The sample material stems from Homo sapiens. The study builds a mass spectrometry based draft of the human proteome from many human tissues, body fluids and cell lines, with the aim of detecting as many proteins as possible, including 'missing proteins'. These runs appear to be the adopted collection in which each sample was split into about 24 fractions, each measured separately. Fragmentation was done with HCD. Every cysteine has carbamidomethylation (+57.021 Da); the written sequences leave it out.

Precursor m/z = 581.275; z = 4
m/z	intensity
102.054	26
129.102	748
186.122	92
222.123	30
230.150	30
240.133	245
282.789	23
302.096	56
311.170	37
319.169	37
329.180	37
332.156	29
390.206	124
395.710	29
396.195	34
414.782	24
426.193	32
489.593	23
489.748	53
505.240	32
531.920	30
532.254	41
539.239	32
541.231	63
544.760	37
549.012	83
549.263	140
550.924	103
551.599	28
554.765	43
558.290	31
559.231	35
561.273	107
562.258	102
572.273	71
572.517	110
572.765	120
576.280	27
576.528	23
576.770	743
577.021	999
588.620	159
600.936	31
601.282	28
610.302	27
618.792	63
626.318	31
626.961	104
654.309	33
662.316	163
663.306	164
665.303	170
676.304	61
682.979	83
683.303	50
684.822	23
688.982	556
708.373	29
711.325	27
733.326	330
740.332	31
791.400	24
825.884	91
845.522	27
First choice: EKADDLGKGGN(deam)EESTKTGNAGSR (weak) / EKADDLGKGGNEESTKTGN(deam)AGSR (weak)
Measured neutral mass: 2321.071 Da
Peak assignments, assuming the first:
102.054  a1
186.122  int. GK
230.150  a2
240.133  b2-H2O
302.096  int. ADD
311.170  b3-H2O
319.169  y3
329.180  b3
390.206  y4
395.710  y8^2
426.193  b4-H2O
489.748  y10^2
531.920  y16^3
532.254  y16^3 isotope
549.012  y22^4
549.263  y22^4 isotope
550.924  y17^3
559.231  b5
561.273  y6
576.770  p-H2O^4
577.021  p-NH3^4
588.620  y18^3
618.792  y12^2
626.961  y19^3
654.309  b6-H2O
662.316  y7
665.303  y20^3
676.304  y13^2
688.982  y21^3
711.325  b7-H2O
733.326  y15^2
825.884  y17^2